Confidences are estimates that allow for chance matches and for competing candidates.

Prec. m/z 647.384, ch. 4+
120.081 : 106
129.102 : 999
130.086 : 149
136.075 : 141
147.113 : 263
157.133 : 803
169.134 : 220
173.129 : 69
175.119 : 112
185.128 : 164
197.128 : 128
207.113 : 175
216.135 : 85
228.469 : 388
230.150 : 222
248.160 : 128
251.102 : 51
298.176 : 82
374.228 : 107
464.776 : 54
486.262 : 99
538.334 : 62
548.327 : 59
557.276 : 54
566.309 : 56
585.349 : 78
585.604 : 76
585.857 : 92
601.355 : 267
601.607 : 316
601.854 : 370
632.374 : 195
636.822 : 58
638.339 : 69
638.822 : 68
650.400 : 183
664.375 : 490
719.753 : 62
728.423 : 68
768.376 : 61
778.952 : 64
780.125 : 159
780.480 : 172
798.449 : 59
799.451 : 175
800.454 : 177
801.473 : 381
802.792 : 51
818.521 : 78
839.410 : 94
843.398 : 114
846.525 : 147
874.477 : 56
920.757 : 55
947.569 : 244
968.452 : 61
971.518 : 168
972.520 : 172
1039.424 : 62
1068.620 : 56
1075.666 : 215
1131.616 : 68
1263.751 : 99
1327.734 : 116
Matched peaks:
- y1 +K, 147.113
- y2 +T, 248.160
- y10, 1131.616
- y10^2, 566.309
- y12 +PV, 1327.734
- y12^2, 664.375
- y13^2 +K, 728.423
- y14^2 +T, 778.952
- y22^3, 801.473
- y22^4, 601.355
- b2 +AI, 185.128
- y1-H2O, 129.102
- y1-NH3, 130.086
- y2-H2O, 230.150
- y12-CH4SO^2, 632.374
- a2, 157.133
- internal PVT, 298.176
- internal PVTRPV, 650.400
- y22^4 M+1, 601.607
- y22^4 M+2, 601.854
ID: AIPVTRPVPVTKPVTVSRPM(+15.99)PVTK
Confidence: 90%
Modifications: oxidation on M20 | Formula: C117H204N32O31S | Theoretical neutral mass: 2585.5091 Da | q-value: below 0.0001 | Source protein: Zinc finger protein 512B (ZNF512B, Q96KM6) | Location: 227-250 | Organism: Homo sapiens

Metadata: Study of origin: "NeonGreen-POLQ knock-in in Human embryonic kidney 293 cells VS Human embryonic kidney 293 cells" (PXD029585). This sample is of Homo sapiens origin. Recorded for this sample: strain: HEK-293T; material: nuclear extract; extract: mNeonGreen-Trap immunoprecipitation. Digestion: trypsin. Run on Orbitrap Exploris 480, fragmented with HCD.